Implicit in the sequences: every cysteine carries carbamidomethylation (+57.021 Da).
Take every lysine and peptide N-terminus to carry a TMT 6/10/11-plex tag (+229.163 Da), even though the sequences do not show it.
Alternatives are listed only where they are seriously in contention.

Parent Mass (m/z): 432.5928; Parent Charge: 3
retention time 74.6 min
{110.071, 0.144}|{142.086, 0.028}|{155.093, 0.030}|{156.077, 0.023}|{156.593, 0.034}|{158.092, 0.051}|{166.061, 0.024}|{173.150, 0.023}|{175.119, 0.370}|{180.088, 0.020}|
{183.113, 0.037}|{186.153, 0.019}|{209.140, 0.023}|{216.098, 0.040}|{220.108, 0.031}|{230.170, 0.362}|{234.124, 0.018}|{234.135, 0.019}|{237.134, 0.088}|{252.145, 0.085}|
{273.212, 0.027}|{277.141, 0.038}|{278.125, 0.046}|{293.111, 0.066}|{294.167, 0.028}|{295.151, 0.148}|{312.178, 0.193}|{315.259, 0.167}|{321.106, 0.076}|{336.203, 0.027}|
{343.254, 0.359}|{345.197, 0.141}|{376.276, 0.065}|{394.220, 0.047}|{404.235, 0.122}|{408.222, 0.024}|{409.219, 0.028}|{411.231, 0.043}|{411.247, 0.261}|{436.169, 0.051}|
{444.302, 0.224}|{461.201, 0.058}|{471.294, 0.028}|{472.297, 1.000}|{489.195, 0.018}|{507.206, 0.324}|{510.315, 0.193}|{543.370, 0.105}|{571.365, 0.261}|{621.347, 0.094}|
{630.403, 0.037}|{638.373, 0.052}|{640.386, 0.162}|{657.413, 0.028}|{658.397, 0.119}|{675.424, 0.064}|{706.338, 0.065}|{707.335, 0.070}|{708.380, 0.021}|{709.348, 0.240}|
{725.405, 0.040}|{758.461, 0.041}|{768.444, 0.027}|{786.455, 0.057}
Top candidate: LEVSQVVHR
Match probability: 99%
Alternative assignments: none
Modifications: only the fixed ones; Calculated monoisotopic mass: 1294.7560 Da; Precursor mass error: +0.4 ppm; Matched intensity: 71%; Cleavages seen: 8 of 8; Measured neutral mass: 1294.757 Da
Annotation: imm H at 110.071 | y2²⁺ at 156.593 | y1-NH3 at 158.092 | y1 at 175.119 | int. VH-CO at 209.140 | int. SQ at 216.098 | whole tag at 230.170 | int. VH at 237.134 | y2-H2O at 294.167 | y2-NH3 at 295.151 | y2 at 312.178 | a1 at 315.259 | int. VVH at 336.203 | b1 at 343.254 | y3-NH3 at 394.220 | y3 at 411.247 | a2 at 444.302 | b2 at 472.297 | y4 at 510.315 | a3 at 543.370 | b3 at 571.365 | y5-NH3 at 621.347 | a4 at 630.403 | y5 at 638.373 | b4-H2O at 640.386 | b4 at 658.397 | y6-NH3 at 708.380 | y6 at 725.405 | a5 at 758.461 | b5-H2O at 768.444 | b5 at 786.455

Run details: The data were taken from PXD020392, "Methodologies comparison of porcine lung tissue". In terms of species, the sample is from Sus scrofa domesticus. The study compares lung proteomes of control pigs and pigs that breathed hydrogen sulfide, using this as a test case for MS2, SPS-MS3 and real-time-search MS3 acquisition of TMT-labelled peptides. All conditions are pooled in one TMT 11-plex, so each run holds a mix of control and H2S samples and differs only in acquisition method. Sample details: material: lung tissue; tmt mix: control and hydrogen sulfide inhalation lung samples; fraction: fraction 4. Enzymatic digestion was performed using trypsin. Instrument: Orbitrap Fusion Lumos, HCD.